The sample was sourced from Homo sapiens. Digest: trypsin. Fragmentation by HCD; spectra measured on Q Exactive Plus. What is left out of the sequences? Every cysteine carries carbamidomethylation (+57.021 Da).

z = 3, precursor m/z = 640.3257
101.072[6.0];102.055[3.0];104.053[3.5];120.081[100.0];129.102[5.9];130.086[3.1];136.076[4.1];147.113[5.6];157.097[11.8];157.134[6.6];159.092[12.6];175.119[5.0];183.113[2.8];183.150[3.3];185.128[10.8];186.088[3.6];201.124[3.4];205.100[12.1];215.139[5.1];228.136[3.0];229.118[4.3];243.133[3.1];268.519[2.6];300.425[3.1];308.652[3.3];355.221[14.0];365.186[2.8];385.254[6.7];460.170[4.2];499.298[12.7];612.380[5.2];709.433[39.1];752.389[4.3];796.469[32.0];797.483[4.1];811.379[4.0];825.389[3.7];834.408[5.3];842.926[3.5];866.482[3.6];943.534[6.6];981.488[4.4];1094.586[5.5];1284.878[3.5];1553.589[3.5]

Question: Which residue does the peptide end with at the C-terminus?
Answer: Arginine, symbol R.

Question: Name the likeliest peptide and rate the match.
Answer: ATENDIANFFSPLNPIR, 0.99

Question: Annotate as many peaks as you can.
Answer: 175.119 = y1 | 385.254 = y3 | 499.298 = y4 | 612.380 = y5 | 709.433 = y6 | 355.221 = y6(2+) | 796.469 = y7 | 943.534 = y8 | 752.389 = y13(2+) | 157.134 = internal IA-CO | 185.128 = internal IA | 186.088 = internal AN | 201.124 = internal DI-CO | 228.136 = internal LN | 229.118 = internal DI | 460.170 = internal TEND | 102.055 = imm. E | 120.081 = imm. F

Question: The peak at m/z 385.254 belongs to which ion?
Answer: The ion y3 accounts for m/z 385.254: the last 3 residues (PIR), charge 1+.

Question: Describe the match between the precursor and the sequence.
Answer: The mass error is -1.7 ppm, as the calculated m/z is 640.3268.